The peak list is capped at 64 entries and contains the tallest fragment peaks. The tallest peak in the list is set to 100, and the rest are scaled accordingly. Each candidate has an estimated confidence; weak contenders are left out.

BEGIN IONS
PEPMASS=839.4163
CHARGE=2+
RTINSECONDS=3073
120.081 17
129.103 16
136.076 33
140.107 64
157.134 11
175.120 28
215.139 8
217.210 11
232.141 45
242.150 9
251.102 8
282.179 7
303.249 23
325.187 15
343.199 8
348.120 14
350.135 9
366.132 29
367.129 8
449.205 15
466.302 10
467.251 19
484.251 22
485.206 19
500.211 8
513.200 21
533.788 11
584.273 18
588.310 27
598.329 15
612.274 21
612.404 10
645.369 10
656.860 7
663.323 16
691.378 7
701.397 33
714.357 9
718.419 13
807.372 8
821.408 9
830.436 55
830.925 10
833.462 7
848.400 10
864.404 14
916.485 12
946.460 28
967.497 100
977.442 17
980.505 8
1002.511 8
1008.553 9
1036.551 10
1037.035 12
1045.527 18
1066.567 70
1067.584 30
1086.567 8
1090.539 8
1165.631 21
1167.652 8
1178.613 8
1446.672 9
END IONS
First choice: YSDFVVHEIGK(+56.03)DGR (0.90)
Modified residues: propionylation on K11 | Error: +1.3 ppm | Bond coverage: 10 of 13 | Protein: Pseudouridylate synthase 7 homolog (PUS7, Q96PZ0) | Organism: Homo sapiens
Peak annotations: 175.120 -> y1 +R, 232.141 -> y2 +G, 588.310 -> y5 +GK(+56.03)D, 701.397 -> y6 +I, 830.436 -> y7 +E, 967.497 -> y8 +H, 484.251 -> y8^2, 1066.567 -> y9 +V, 533.788 -> y9^2, 1165.631 -> y10 +V, 656.860 -> y11^2 +F, 714.357 -> y12^2 +D, 251.102 -> b2 +YS, 366.132 -> b3 +D, 513.200 -> b4 +F, 612.274 -> b5 +V, 848.400 -> b7 +VH, 977.442 -> b8 +E, 1090.539 -> b9 +I, 1446.672 -> b12 +GK(+56.03)D, 348.120 -> b3-H2O, 485.206 -> a4, 584.273 -> a5, 242.150 -> GK(+56.03) internal, 350.135 -> SDF internal, 449.205 -> SDFV internal, 120.081 -> immonium F, 136.076 -> immonium Y

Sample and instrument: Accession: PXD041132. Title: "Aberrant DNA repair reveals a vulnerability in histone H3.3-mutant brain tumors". Sample source (organism): Homo sapiens. Proteins were digested with trypsin. Fragmentation: HCD; instrument: Q Exactive HF.